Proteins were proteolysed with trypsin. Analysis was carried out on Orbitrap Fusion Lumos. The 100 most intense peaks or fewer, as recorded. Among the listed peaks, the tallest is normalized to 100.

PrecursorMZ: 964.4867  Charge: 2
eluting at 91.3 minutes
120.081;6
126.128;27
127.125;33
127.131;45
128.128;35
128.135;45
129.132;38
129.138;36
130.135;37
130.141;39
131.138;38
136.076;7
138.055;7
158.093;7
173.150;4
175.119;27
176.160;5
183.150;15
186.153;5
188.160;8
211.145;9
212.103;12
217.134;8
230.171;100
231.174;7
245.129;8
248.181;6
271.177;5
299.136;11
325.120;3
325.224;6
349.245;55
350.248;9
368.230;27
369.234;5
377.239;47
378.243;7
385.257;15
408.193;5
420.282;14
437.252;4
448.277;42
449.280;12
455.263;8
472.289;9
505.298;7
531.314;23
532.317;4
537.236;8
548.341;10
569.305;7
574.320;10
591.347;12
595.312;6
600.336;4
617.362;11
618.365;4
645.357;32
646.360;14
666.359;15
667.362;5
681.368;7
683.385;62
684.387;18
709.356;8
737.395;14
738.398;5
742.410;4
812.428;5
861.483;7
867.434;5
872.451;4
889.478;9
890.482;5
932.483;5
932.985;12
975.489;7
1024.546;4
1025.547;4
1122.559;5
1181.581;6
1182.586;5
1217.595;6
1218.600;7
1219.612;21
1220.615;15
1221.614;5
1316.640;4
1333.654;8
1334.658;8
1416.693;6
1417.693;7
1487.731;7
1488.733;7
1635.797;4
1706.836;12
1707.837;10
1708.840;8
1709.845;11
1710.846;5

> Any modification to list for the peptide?
Yes: a TMT 6/10/11-plex tag on the N-terminus and oxidation on M3.

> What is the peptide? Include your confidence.
(tmt)-FAM(ox)NPFYEPNSPIR (prob. 0.99)

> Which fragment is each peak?
175.12 y1 +R | 385.26 y3 +PI | 472.29 y4 +S | 683.39 y6 +PN | 812.43 y7 +E | 975.49 y8 +Y | 1122.56 y9 +F | 1219.61 y10 +P | 1333.65 y11 +N | 377.24 b1 +(tmt)-F | 448.28 b2 +A | 595.31 b3 +M(ox) | 709.36 b4 +N | 158.09 y1-NH3 | 271.18 y2-NH3 | 368.23 y3-NH3 | 455.26 y4-NH3 | 569.31 y5-NH3 | 666.36 y6-NH3 | 1316.64 y11-NH3 | 1416.69 y12-CH4SO | 1487.73 y13-CH4SO | 531.31 b3-CH4SO | 645.36 b4-CH4SO | 742.41 b5-CH4SO | 889.48 b6-CH4SO | 1181.58 b8-CH4SO | 349.25 a1 | 420.28 a2 | 932.48 p-CH4SO²⁺ | 183.15 int PI-CO | 211.15 int PI | 212.10 int NP | 217.13 int PF-CO | 245.13 int PF | 299.14 int PNS | 408.19 int PFY | 537.24 int PFYE | 120.08 immonium F | 136.08 immonium Y | 230.17 tag ion | 126.13 reporter | 127.13 reporter | 127.13 reporter | 128.13 reporter | 128.14 reporter | 129.13 reporter | 129.14 reporter | 130.14 reporter | 130.14 reporter | 131.14 reporter | 231.17 tag ion 13C | 350.25 a1 13C | 369.23 y3-NH3 13C | 378.24 b1 13C | 449.28 b2 13C | 532.32 b3-CH4SO 13C | 646.36 b4-CH4SO 13C | 667.36 y6-NH3 13C | 684.39 y6 13C | 890.48 b6-CH4SO 13C | 1182.59 b8-CH4SO 13C | 1220.62 y10 13C | 1221.61 y10 13C2 | 1334.66 y11 13C | 1417.69 y12-CH4SO 13C | 1488.73 y13-CH4SO 13C

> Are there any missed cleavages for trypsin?
None.

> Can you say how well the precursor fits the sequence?
Error +4.5 ppm vs. calculated m/z 964.4823.